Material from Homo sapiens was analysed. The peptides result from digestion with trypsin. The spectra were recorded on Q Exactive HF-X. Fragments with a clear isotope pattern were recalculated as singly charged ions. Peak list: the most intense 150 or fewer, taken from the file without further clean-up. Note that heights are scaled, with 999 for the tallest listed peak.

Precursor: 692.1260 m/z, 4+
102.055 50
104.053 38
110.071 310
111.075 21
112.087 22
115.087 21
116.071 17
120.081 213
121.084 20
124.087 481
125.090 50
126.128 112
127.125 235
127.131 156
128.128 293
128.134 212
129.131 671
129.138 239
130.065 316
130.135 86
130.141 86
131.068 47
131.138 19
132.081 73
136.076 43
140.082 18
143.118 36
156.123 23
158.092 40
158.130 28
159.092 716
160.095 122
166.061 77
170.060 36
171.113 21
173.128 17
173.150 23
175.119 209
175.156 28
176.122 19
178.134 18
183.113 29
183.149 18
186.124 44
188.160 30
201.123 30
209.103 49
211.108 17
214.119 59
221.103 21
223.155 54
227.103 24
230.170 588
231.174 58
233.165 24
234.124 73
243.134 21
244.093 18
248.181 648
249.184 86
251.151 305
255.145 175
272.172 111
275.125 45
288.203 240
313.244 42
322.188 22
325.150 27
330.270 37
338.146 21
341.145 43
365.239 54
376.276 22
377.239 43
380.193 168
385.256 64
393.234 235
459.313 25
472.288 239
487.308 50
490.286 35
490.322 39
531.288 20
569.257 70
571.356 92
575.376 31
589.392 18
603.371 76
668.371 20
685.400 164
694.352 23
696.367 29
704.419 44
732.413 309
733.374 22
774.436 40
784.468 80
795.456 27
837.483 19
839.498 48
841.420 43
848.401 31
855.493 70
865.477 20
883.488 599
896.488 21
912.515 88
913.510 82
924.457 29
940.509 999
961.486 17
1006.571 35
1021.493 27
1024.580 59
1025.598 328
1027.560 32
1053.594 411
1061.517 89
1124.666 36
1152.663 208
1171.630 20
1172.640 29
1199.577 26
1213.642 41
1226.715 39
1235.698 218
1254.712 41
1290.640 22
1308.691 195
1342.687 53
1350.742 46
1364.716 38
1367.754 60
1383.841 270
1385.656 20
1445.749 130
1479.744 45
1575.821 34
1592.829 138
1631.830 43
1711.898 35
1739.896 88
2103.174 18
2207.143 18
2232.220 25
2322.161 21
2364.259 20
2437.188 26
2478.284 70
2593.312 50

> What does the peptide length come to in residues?
21 amino acid residues.

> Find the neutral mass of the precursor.
The expression (m/z − 1.00728) × 4 evaluates to 2764.475 Da.

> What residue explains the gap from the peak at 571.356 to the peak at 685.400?
A gap of 114.044 fits asparagine (N), residue mass 114.043.

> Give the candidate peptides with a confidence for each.
#1 LHEWTK(+229.16)PENLDFIEVNVSLPR [0.99]

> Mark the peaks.
102.055 imm. E, 110.071 imm. H, 111.075 imm. H isotope, 112.087 imm. R-NH3, 120.081 imm. F, 121.084 imm. F isotope, 126.128 reporter ion, 127.125 reporter ion, 127.131 reporter ion, 128.128 reporter ion, 128.134 reporter ion, 129.131 reporter ion, 129.138 reporter ion, 130.135 reporter ion, 130.141 reporter ion, 131.138 reporter ion, 158.092 y1-NH3, 159.092 imm. W, 160.095 imm. W isotope, 175.119 y1, 176.122 y1 isotope, 223.155 a2, 230.170 whole tag, 231.174 whole tag isotope, 251.151 b2, 255.145 y2-NH3, 272.172 y2, 341.145 int(PEN), 380.193 b3, 385.256 y3, 472.288 y4, 569.257 int(PENLD), 571.356 y5, 668.371 y6-NH3, 685.400 y6, 774.436 int(EWTK(+229.16)), 784.468 y7, 896.488 y8-NH3, 1006.571 b6-H2O, 1024.580 b6, 1364.716 b9, 1592.829 b11, 1711.898 a12, 1739.896 b12

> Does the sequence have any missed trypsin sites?
No, none.

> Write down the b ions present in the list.
b2, b3, b6, b9, b11 and b12.